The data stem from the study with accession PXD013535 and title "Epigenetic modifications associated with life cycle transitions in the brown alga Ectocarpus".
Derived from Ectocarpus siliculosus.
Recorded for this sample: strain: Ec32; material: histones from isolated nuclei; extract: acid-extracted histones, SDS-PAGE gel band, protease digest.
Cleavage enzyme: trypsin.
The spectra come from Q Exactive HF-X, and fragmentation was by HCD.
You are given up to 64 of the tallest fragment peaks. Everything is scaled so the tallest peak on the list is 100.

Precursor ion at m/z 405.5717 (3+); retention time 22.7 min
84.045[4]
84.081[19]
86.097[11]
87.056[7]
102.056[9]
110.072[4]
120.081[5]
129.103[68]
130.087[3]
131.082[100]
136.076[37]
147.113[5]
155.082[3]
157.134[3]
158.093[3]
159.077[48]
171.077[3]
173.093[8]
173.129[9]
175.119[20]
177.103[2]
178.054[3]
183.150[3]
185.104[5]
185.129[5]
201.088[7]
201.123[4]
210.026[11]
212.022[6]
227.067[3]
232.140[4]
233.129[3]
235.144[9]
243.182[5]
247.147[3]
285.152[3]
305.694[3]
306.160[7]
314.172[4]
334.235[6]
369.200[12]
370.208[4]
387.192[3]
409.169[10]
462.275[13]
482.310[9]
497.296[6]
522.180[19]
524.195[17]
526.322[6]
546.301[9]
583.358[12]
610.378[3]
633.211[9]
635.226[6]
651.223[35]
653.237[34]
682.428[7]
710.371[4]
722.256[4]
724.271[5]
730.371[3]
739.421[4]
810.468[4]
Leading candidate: YKLAELKHGR (secure)
Modifications: none
Molecular formula: C55H91N17O14
Calculated monoisotopic mass: 1213.6931 Da
Cleavages seen: 8 of 9
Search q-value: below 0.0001
Protein: Light harvesting complex protein (LHCP30, D7FQJ9)
Position in protein: 170-179
Taxon: Ectocarpus siliculosus
Precursor neutral mass: 1213.693 Da
Order not shown by the fragments: L3-A4
Explained peaks:
| m/z | ion |
|---|---|
| 84.045 | Imm-E-H2O |
| 84.081 | Imm-K-NH3 |
| 86.097 | Imm-L/I |
| 102.056 | Imm-E |
| 110.072 | Imm-H |
| 136.076 | Imm-Y |
| 158.093 | y1-NH3+ |
| 175.119 | y1+ |
| 185.104 | y3++ |
| 232.140 | y2+ |
| 305.694 | y5++ |
| 369.200 | y3+ |
| 462.275 | y8++ |
| 497.296 | y4+ |
| 526.322 | y9++ |
| 610.378 | y5+ |
| 739.421 | y6+ |